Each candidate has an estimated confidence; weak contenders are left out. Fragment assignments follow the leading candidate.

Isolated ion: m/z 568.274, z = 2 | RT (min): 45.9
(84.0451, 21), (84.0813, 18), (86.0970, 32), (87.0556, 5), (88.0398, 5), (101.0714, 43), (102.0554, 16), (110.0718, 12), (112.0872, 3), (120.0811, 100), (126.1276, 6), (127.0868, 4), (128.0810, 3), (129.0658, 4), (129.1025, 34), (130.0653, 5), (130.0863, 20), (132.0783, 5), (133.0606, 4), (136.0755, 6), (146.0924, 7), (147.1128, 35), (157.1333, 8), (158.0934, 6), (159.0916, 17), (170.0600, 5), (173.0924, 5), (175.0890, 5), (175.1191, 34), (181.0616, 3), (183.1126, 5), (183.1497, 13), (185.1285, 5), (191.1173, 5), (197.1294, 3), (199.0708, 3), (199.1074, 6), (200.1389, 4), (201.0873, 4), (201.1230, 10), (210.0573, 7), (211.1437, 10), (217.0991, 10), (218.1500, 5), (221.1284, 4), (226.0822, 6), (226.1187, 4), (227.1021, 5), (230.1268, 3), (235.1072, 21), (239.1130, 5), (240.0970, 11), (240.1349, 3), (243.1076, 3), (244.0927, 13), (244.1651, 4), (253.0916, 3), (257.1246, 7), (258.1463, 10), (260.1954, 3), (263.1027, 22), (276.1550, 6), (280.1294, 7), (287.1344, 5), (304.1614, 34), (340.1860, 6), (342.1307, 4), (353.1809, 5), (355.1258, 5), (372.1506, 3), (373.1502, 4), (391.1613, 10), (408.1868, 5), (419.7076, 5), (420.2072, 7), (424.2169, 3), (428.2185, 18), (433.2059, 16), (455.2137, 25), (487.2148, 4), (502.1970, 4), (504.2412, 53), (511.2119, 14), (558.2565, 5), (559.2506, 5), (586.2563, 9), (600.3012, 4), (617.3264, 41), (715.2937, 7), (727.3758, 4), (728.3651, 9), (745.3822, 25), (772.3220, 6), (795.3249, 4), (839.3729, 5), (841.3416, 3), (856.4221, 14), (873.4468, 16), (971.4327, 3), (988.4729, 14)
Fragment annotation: 175.1191 y1 | 304.1614 y2 | 433.2059 y3 | 504.2412 y4 | 617.3264 y5 | 745.3822 y6 | 873.4468 y7 | 988.4729 y8 | 263.1027 b2 | 391.1613 b3 | 158.0934 y1-NH3 | 287.1344 y2-NH3 | 487.2148 y4-NH3 | 600.3012 y5-NH3 | 727.3758 y6-H2O | 856.4221 y7-NH3 | 428.2185 y7-H2O++ | 373.1502 b3-H2O | 502.1970 b4-NH3 | 235.1072 a2 | 157.1333 int LA-CO | 173.0924 int AE-CO | 185.1285 int LA | 201.0873 int AE | 244.0927 int DQ | 257.1246 int QQ | 372.1506 int DQQ | 84.0451 E-H2O immonium | 86.0970 L/I immonium | 88.0398 D immonium | 101.0714 Q immonium | 102.0554 E immonium | 112.0872 R-NH3 immonium | 120.0811 F immonium
Call: FDQQLAEER, probability 99%
Explained intensity: 56%; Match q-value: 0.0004; Protein: Non-muscle myosin heavy chain II (nmy-2, Q22869); Position in protein: 1461-1469; Measured neutral mass: 1134.533 Da; Order taken from the database: none

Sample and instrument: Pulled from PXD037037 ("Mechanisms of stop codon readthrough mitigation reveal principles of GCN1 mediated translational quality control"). Organisms in this study: Caenorhabditis elegans and Homo sapiens. Proteolytic enzyme: trypsin. Peptides were fragmented with HCD and the spectra were recorded on Q Exactive HF.